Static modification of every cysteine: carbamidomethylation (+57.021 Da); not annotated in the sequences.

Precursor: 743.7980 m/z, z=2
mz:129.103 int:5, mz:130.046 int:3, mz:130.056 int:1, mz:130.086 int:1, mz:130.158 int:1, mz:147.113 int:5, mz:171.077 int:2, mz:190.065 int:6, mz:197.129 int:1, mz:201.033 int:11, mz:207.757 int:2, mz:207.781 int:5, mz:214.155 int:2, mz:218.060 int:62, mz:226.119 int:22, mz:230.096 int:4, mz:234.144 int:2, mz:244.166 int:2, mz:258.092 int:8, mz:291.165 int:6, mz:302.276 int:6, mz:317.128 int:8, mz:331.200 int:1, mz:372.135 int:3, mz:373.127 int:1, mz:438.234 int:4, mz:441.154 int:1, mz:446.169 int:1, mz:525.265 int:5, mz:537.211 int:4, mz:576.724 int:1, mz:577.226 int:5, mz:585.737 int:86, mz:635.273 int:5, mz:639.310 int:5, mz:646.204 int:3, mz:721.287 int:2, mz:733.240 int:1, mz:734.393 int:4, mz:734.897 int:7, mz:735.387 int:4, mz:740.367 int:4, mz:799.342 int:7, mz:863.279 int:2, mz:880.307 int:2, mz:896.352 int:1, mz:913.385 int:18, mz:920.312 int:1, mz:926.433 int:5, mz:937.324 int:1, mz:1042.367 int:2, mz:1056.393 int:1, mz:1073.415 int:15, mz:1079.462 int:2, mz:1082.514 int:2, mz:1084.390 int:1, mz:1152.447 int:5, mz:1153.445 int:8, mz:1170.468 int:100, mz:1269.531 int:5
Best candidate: GCVPCNCNSFGSK, probability 99%
PTMs: only the fixed ones
Theoretical neutral mass: 1485.5799 Da
Organism: Homo sapiens
Order taken from the database: G1-C2
Identified fragments:
mz:129.103 int:5 [y1-H2O], mz:130.046 int:3 [?], mz:130.056 int:1 [?], mz:130.086 int:1 [y1-NH3], mz:130.158 int:1 [?], mz:147.113 int:5 [y1], mz:171.077 int:2 [?], mz:190.065 int:6 [a2], mz:197.129 int:1 [int(VP)], mz:201.033 int:11 [?], mz:207.757 int:2 [?], mz:207.781 int:5 [?], mz:214.155 int:2 [?], mz:218.060 int:62 [b2], mz:226.119 int:22 [?], mz:230.096 int:4 [int(PC-CO)], mz:234.144 int:2 [y2], mz:244.166 int:2 [?], mz:258.092 int:8 [int(PC)], mz:291.165 int:6 [y3], mz:302.276 int:6 [?], mz:317.128 int:8 [b3], mz:331.200 int:1 [?], mz:372.135 int:3 [int(PCN)], mz:373.127 int:1 [?], mz:438.234 int:4 [y4], mz:441.154 int:1 [?], mz:446.169 int:1 [?], mz:525.265 int:5 [y5], mz:537.211 int:4 [y9++], mz:576.724 int:1 [?], mz:577.226 int:5 [y10-NH3++], mz:585.737 int:86 [y10++], mz:635.273 int:5 [y11++], mz:639.310 int:5 [y6], mz:646.204 int:3 [int(PCNCN)], mz:721.287 int:2 [?], mz:733.240 int:1 [int(PCNCNS)], mz:734.393 int:4 [?], mz:734.897 int:7 [?], mz:735.387 int:4 [?], mz:740.367 int:4 [?], mz:799.342 int:7 [y7], mz:863.279 int:2 [?], mz:880.307 int:2 [?], mz:896.352 int:1 [y8-NH3], mz:913.385 int:18 [y8], mz:920.312 int:1 [?], mz:926.433 int:5 [?], mz:937.324 int:1 [?], mz:1042.367 int:2 [?], mz:1056.393 int:1 [y9-NH3], mz:1073.415 int:15 [y9], mz:1079.462 int:2 [?], mz:1082.514 int:2 [?], mz:1084.390 int:1 [?], mz:1152.447 int:5 [y10-H2O], mz:1153.445 int:8 [y10-NH3], mz:1170.468 int:100 [y10], mz:1269.531 int:5 [y11]

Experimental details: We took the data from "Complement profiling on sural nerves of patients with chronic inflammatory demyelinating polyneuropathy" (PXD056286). organism=Homo sapiens. Conditions of this sample: material: sural nerve. Cleavage enzyme: trypsin. The measurements used Q Exactive HF as the mass spectrometer and HCD for fragmentation.